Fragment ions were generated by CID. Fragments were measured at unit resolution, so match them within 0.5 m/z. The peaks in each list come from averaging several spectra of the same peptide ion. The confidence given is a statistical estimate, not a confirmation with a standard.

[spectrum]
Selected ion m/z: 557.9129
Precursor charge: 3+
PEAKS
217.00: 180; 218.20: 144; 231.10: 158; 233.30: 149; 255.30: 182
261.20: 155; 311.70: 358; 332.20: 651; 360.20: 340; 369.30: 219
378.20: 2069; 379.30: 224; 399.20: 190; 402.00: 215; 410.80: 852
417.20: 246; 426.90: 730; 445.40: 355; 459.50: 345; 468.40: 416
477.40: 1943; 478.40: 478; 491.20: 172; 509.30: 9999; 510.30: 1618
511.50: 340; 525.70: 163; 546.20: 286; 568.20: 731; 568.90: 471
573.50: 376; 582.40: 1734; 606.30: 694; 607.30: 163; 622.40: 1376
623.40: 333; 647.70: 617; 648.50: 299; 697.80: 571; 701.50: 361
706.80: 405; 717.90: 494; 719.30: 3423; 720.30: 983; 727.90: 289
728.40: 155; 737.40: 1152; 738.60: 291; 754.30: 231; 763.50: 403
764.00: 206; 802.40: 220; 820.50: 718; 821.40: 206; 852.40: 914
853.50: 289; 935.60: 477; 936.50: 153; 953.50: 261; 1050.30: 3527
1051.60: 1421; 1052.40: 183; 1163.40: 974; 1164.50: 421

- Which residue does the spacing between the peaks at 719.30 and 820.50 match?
  A gap of 101.20 fits threonine (T), residue mass 101.05.

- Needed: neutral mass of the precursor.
  It comes to 1670.717 Da, via (m/z − 1.00728) × 3.

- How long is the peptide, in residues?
  Its length is 14 residues.

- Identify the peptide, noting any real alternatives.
  #1 FLDDDITDDIMC(cam)AK [confident, 99%]

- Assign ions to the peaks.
  261.20 [b2], 311.70 [y5++], 369.30 [y6++], 378.20 [y3], 379.30 [y3 isotope], 410.80 [b7++], 426.90 [y7++], 477.40 [y8++], 509.30 [y4], 510.30 [y4 isotope], 582.40 [b10++ or y10-H2O++], 606.30 [b5], 607.30 [b5 isotope], 622.40 [y5], 623.40 [y5 isotope], 719.30 [b6], 720.30 [b6 isotope], 727.90 [b12++], 737.40 [y6], 738.60 [y6 isotope], 802.40 [b7-H2O], 820.50 [b7], 821.40 [b7 isotope], 852.40 [y7], 853.50 [y7 isotope], 953.50 [y8], 1050.30 [b9]

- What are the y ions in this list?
  y3, y4, y5, y6, y7 and y8.

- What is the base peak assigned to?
  The identity of the m/z 509.30 peak is y4: the last 4 residues (MCAK), charge 1+.